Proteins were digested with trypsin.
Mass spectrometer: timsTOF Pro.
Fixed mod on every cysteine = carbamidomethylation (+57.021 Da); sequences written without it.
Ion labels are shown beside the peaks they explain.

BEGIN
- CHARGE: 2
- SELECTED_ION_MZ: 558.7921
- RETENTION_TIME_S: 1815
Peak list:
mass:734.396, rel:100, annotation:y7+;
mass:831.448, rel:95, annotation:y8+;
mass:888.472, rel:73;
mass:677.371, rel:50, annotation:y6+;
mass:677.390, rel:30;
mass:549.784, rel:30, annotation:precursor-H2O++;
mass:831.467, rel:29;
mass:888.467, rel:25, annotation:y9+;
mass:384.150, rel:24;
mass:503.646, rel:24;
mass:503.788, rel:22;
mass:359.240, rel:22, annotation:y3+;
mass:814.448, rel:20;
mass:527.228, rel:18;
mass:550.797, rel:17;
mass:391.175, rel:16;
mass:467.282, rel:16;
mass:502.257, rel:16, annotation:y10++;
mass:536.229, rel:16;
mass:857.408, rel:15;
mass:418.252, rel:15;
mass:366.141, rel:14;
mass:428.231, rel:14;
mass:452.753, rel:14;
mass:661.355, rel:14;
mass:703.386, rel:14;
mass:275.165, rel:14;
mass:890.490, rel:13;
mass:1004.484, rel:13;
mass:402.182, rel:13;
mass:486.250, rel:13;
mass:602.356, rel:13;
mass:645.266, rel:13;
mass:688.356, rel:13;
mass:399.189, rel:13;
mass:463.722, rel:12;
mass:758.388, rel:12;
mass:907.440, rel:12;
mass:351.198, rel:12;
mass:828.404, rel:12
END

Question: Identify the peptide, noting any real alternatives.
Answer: LDGPGGNFALR, probability 0.99

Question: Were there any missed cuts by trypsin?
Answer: No site was missed.